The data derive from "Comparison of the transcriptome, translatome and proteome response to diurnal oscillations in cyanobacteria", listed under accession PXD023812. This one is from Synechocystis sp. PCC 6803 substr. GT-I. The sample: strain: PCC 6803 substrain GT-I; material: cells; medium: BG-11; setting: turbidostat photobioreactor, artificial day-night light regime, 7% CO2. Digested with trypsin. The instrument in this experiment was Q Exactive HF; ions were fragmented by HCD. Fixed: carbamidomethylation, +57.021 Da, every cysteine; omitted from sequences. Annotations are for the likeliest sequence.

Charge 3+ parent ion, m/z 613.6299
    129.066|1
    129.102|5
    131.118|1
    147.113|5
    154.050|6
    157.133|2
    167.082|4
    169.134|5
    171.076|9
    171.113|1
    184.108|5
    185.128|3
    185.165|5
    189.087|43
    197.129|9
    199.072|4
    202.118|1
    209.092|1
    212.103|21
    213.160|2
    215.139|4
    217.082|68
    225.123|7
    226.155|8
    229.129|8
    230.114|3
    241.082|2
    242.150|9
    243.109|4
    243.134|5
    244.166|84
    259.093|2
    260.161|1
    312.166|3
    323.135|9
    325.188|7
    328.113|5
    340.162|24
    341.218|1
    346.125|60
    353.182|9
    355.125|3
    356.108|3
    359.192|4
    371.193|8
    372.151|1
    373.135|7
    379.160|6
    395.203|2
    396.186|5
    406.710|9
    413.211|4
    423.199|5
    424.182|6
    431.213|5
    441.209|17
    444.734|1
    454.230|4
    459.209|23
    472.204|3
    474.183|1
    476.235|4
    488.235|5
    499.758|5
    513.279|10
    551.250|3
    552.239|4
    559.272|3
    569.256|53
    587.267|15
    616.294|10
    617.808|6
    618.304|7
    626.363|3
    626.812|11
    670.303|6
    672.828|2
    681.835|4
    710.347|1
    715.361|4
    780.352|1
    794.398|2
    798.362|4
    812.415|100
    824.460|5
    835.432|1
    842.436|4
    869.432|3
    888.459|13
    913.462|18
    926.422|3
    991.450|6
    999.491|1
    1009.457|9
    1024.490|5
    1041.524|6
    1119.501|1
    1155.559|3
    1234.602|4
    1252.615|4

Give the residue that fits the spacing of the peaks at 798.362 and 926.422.
Between the peaks lies a gap of 128.060, matching glutamine (Q), for which the residue mass is 128.059.

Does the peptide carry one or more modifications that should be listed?
No modifications to list.

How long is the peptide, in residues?
16 residues long.

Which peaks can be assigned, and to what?
y7 812.415, y2 244.166, b2 217.082, b3 346.125, b5-H2O 569.256, a2 189.087, int. QPN 340.162, b4 459.209, int. PN 212.103, y8 913.462, int. PNQT 441.209, b5 587.267, y11++ 626.812, y5 616.294, b9-H2O 1009.457, y7++ 406.710, int. LQ 242.150, int. PV 197.129, int. ELQ-H2O 353.182, y2-H2O 226.155, int. ELQ 371.193, int. PVQ 325.188, y11-NH3++ 618.304, int. QED 373.135, int. EL-H2O 225.123, y11-H2O++ 617.808, y9 1041.524, int. EL 243.134, a4 431.213, b3-H2O 328.113, y9-NH3 1024.490, y1 147.113, int. PV-CO 169.134, y1-H2O 129.102, y4 488.235, int. PN-CO 184.108, y11 1252.615, int. EL-CO 215.139, y6 715.361, y3 359.192, int. PVQE 454.230, b2-H2O 199.072, b7 798.362, int. NQ 243.109, y11-H2O 1234.602, y12-H2O++ 681.835, int. QED-H2O 355.125, y10 1155.559, int. VQED 472.204, b8 926.422, a5 559.272, int. QT 230.114, int. EE-H2O 241.082, int. EE 259.093, y7-H2O 794.398, b7-H2O 780.352, int. QT-CO 202.118

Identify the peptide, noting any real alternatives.
1) SEELQPNQTPVQEDPK (firm)

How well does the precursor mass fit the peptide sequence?
By calculation the m/z is 613.6304, which means an error of -0.8 ppm.

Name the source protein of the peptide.
High light-inducible protein HliD (hliD, P72932), residues 2 to 17.